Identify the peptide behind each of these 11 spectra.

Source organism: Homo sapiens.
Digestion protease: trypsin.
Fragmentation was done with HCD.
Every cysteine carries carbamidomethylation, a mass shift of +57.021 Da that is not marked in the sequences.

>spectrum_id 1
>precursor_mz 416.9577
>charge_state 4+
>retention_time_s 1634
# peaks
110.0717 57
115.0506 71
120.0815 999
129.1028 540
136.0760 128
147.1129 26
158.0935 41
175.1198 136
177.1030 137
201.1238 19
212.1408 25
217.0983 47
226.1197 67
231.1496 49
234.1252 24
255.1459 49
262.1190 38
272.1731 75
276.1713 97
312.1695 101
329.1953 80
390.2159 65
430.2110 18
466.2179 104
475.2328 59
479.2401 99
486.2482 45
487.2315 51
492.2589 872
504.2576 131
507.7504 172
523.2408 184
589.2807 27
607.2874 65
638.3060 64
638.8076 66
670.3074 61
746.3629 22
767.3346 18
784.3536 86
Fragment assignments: 110.07 (Imm-H); 115.05 (b2); 120.08 (Imm-F); 136.08 (Imm-Y); 158.09 (y1-NH3); 175.12 (y1); 234.13 (a3); 255.15 (y2-NH3); 262.12 (b3); 272.17 (y2); 276.17 (int FK); 312.17 (y3-NH3); 329.20 (y3); 390.22 (b4); 466.22 (int GHRD); 475.23 (y4-NH3); 479.24 (y8++); 486.25 (b5-H2O); 487.23 (b5-NH3); 492.26 (y4); 504.26 (b5); 507.75 (y9++); 589.28 (y5-H2O); 607.29 (y5); 638.31 (y11++); 638.81 (y11++ isotope); 746.36 (y6-NH3)
Peptide candidates:
1. GGFKNFGGHRDYGPR - secure
Formula: C74H105N25O20
Mass error: +3.0 ppm
Backbone bonds with an ion: 11 of 14
Source protein: TATA-binding protein-associated factor 2N (TAF15, Q92804)
Residues: 207-221

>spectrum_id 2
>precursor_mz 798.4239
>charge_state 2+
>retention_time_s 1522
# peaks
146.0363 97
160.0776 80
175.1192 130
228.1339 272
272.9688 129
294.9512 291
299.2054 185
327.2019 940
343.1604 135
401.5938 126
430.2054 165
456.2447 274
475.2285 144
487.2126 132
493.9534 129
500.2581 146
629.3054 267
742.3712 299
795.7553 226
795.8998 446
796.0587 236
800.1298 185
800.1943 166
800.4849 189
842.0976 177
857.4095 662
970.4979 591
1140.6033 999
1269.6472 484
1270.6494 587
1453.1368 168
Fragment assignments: 175.12 (y1); 228.13 (b2); 299.21 (a3); 327.20 (b3); 343.16 (int GVEG); 456.24 (b4); 500.26 (y4); 629.31 (y5); 857.41 (y7); 970.50 (y8); 1140.60 (y10); 1269.65 (y11); 1270.65 (y11 isotope)
Peptide candidates:
1. [Acetyl]-KGVEGLIDIENPNR - secure
Formula: C68H114N20O24
Mass error: +1.1 ppm
Backbone bonds with an ion: 8 of 13
Source protein: 28 kDa heat- and acid-stable phosphoprotein (PDAP1, Q13442)
Residues: 75-88

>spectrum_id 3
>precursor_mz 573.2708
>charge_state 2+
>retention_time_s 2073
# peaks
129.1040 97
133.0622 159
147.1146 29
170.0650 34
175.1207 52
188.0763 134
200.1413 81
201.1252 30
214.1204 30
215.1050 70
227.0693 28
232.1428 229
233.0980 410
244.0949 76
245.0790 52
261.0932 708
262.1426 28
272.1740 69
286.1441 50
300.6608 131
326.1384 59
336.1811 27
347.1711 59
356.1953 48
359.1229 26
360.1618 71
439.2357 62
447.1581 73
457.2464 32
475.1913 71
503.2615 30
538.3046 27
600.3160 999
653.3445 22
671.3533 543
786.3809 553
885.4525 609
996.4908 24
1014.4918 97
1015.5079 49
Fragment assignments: 175.12 (y1); 215.11 (int VD); 232.14 (y2); 233.10 (a2); 261.09 (b2); 286.14 (int VDA); 300.66 (y6++); 336.18 (y7++); 347.17 (y3); 360.16 (b3); 475.19 (b4); 503.26 (y5); 600.32 (y6); 653.34 (y7-H2O); 671.35 (y7); 786.38 (y8); 885.45 (y9); 996.49 (y10-H2O); 1014.49 (y10)
Peptide candidates:
1. MEVDAPGVDGR - secure
Formula: C46H76N14O18S
Mass error: +7.7 ppm
Backbone bonds with an ion: 9 of 10
Source protein: Sarcoplasmic/endoplasmic reticulum calcium ATPase regulator ARLN (ARLN, Q8WVX3)
Residues: 1-11

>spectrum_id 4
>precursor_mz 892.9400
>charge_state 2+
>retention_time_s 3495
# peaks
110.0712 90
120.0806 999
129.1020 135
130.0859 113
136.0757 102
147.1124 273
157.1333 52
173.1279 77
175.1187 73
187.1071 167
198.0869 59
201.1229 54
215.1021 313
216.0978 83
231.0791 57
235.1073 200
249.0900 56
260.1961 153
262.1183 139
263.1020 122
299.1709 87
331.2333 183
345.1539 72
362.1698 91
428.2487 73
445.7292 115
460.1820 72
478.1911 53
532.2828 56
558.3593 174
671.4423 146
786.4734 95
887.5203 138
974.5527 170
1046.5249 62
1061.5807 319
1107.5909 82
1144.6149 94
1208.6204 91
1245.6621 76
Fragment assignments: 120.08 (Imm-F); 129.10 (y1-H2O); 130.09 (y1-NH3); 147.11 (y1); 187.11 (a2); 198.09 (int NT-H2O); 215.10 (b2); 216.10 (int NT); 231.08 (int TM[Oxidation]-H2O); 235.11 (int DF-CO); 249.09 (int TM[Oxidation]); 260.20 (y2); 262.12 (int FN); 263.10 (int DF); 299.17 (int LNA); 331.23 (y3); 362.17 (b3); 428.25 (y4-NH3); 478.19 (int DFNT); 558.36 (y5); 671.44 (y6); 786.47 (y7); 887.52 (y8); 974.55 (y9); 1061.58 (y10); 1144.61 (y11-CH4SO); 1208.62 (y11); 1245.66 (y12-CH4SO)
Peptide candidates:
1. VDFNTM[Oxidation]SSTDLLNALK - secure
Formula: C76H125N19O28S
Mass error: -0.4 ppm
Backbone bonds with an ion: 12 of 15

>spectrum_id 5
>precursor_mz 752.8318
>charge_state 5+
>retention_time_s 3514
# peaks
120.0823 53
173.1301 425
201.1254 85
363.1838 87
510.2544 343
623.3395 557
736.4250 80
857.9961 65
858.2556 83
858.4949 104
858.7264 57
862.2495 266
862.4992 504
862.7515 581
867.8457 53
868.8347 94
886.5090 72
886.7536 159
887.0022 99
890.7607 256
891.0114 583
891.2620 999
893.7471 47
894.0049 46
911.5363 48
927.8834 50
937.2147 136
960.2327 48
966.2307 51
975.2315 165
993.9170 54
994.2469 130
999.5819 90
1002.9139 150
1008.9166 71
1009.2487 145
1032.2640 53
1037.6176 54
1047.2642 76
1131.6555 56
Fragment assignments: 120.08 (Imm-F); 173.13 (a2); 201.13 (b2); 363.18 (y3); 510.25 (y4); 623.34 (y5); 736.43 (y6); 937.21 (b24+++); 960.23 (y24+++); 975.23 (b25+++); 1008.92 (b26+++); 1009.25 (b26+++ isotope); 1131.66 (y19++)
Peptide candidates:
1. SLNPNRVTFKANRPFLVFIREVPLNTIIFMGR - probable
Formula: C174H279N49O42S
Mass error: +8.1 ppm
Backbone bonds with an ion: 9 of 31
Source protein: Antithrombin-III (SERPINC1, P01008)
Residues: 426-457

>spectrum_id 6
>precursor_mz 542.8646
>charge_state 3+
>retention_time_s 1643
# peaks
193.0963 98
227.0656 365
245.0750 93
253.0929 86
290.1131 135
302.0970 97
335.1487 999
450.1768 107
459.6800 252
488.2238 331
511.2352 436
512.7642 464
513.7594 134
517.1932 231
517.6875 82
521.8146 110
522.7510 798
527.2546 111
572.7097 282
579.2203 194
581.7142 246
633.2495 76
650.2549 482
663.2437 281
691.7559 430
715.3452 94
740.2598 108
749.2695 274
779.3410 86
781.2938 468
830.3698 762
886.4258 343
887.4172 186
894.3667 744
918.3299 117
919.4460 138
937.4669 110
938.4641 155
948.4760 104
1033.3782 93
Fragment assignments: 227.07 (int ED-H2O); 245.08 (int ED); 253.09 (int DH); 290.11 (y4++); 335.15 (y2); 450.18 (y3); 459.68 (y7++); 517.19 (y8++); 572.71 (y9-H2O++); 579.22 (y4); 581.71 (y9++); 650.25 (y5); 663.24 (y10++); 691.76 (y11++); 740.26 (y12-NH3++); 781.29 (y6); 1033.38 (y8)
Peptide candidates:
1. [Carbamyl]-SNGYEDHMAEDCR - secure
Formula: C62H91N21O27S2
Mass error: -7.1 ppm
Backbone bonds with an ion: 10 of 12
Source protein: ELAV-like protein 1 (ELAVL1, Q15717)
Residues: 2-14

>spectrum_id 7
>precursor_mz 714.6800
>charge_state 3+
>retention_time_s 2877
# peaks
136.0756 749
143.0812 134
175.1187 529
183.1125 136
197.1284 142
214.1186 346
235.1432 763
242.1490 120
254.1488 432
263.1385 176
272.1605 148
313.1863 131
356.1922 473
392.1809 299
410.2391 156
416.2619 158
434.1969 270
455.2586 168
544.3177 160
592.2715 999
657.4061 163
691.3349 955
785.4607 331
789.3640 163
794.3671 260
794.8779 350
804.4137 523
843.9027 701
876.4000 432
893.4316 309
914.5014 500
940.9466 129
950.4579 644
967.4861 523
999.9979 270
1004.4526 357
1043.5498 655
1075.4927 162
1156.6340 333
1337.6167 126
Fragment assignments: 136.08 (Imm-Y); 143.08 (b2); 175.12 (y1); 214.12 (int VN); 242.15 (b3); 313.19 (int VNV); 356.19 (b4); 434.20 (y4); 455.26 (b5); 592.27 (y6); 691.33 (y7); 794.37 (y14++); 804.41 (y8); 843.90 (y15++); 893.43 (y16++); 950.46 (y17++); 967.49 (y9); 1000.00 (y18++); 1337.62 (b12)
Peptide candidates:
1. AAVNVVDFDDKYIVSASGDR via the M+1 peak - probable
Formula: C93H145N25O33
Backbone bonds with an ion: 11 of 19

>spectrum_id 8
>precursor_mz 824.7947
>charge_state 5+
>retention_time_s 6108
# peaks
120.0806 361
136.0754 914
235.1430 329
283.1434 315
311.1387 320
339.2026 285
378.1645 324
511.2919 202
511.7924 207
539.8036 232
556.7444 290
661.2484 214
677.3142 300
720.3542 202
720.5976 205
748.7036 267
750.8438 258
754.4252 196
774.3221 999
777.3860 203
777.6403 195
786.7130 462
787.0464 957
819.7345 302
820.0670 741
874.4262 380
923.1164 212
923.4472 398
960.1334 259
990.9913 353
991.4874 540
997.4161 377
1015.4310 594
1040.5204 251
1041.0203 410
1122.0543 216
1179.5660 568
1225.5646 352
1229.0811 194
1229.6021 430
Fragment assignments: 120.08 (Imm-F); 136.08 (Imm-Y); 283.14 (int FY-CO); 311.14 (int FY); 339.20 (int PLQ); 378.16 (int YVD); 511.29 (y10++); 511.79 (y10++ isotope); 539.80 (y11++); 556.74 (b10++); 677.31 (b12++); 750.84 (b13++); 754.43 (y7); 774.32 (b6); 786.71 (y22+++); 787.05 (y22+++ isotope); 819.73 (y23+++); 820.07 (y23+++ isotope); 923.12 (y25+++); 923.45 (y25+++ isotope); 990.99 (y19++); 991.49 (y19++ isotope); 997.42 (b9-H2O); 1015.43 (b9); 1040.52 (y20++); 1041.02 (y20++ isotope); 1122.05 (y21++); 1179.57 (y22++); 1225.56 (b11)
Peptide candidates:
1. YDNMHIPGSPLQFYVDYVNCGHVTAYGPGLTHGVVNK - probable
Formula: C186H271N49O54S2
Mass error: -0.9 ppm
Backbone bonds with an ion: 14 of 36
Source protein: Filamin-A (FLNA, P21333)
Residues: 1846-1882

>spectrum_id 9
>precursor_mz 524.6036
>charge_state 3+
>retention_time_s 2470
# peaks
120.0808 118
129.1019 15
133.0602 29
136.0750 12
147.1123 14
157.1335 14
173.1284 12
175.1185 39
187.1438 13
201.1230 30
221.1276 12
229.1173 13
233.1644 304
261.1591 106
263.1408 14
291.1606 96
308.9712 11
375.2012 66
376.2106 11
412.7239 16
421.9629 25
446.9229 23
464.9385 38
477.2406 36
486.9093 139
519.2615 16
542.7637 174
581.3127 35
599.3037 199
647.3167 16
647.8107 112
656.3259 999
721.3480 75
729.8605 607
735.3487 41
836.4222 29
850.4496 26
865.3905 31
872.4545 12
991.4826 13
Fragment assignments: 120.08 (Imm-F); 136.08 (Imm-Y); 175.12 (y1); 233.16 (a2); 261.16 (b2); 291.16 (y4++); 375.20 (b3); 412.72 (y6++); 477.24 (y7++); 486.91 (y11+++); 542.76 (y8++); 581.31 (y4); 599.30 (y9++); 647.32 (y10-H2O++); 647.81 (y10-NH3++); 656.33 (y10++); 721.35 (y11-NH3++); 729.86 (y11++); 991.48 (b8)
Peptide candidates:
1. IFNLMEKDSYRR - secure
Formula: C69H110N20O20S
Mass error: -2.3 ppm
Backbone bonds with an ion: 8 of 11
Source protein: Regulator of G-protein signaling 4 (RGS4, P49798)
Residues: 156-167

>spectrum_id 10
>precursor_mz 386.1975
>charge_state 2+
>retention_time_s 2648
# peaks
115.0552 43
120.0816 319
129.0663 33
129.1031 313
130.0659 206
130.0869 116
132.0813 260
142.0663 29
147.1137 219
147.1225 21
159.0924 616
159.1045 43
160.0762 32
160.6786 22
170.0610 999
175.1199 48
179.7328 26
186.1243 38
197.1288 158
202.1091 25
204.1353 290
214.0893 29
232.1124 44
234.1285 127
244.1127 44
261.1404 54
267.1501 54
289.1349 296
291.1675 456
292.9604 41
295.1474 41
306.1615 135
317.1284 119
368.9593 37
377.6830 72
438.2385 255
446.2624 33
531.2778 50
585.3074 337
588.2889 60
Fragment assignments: 120.08 (Imm-F); 129.10 (y1-H2O); 130.09 (y1-NH3); 147.11 (y1); 159.09 (Imm-W); 186.12 (y2-H2O); 204.14 (y2); 267.15 (int FF-CO); 291.17 (y3); 295.15 (int FF); 306.16 (a2); 377.68 (prec-NH3++); 438.24 (y4); 585.31 (y5)
Peptide candidates:
1. WFFSGK - secure
Formula: C40H50N8O8
Mass error: +6.8 ppm
Backbone bonds with an ion: 5 of 5
Source protein: Ubiquitin domain-containing protein 1 (UBTD1, Q9HAC8)
Residues: 191-196

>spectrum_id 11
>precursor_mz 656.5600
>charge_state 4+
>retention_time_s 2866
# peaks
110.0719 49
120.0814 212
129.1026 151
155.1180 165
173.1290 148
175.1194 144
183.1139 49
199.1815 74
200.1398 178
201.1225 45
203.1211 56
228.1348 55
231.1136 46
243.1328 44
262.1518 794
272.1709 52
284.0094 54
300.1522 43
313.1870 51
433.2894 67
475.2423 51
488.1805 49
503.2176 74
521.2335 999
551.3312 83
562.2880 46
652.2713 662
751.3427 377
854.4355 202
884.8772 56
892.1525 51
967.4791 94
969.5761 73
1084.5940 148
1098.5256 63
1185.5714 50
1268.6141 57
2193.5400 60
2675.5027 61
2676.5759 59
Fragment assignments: 110.07 (Imm-H); 120.08 (Imm-F); 175.12 (y1); 262.15 (y2); 313.19 (int GGVV); 475.24 (b10-H2O++); 503.22 (y5-H2O); 521.23 (y5); 652.27 (y6); 751.34 (y7); 967.48 (b10); 1098.53 (b11)
Peptide candidates:
1. AGEVHTGTTIMAVEFDGGVVMGSDSR - probable
Formula: C109H175N31O40S2
Mass error: +2.1 ppm
Backbone bonds with an ion: 7 of 25
Source protein: Proteasome subunit beta type-9 (PSMB9, P28065)
Residues: 14-39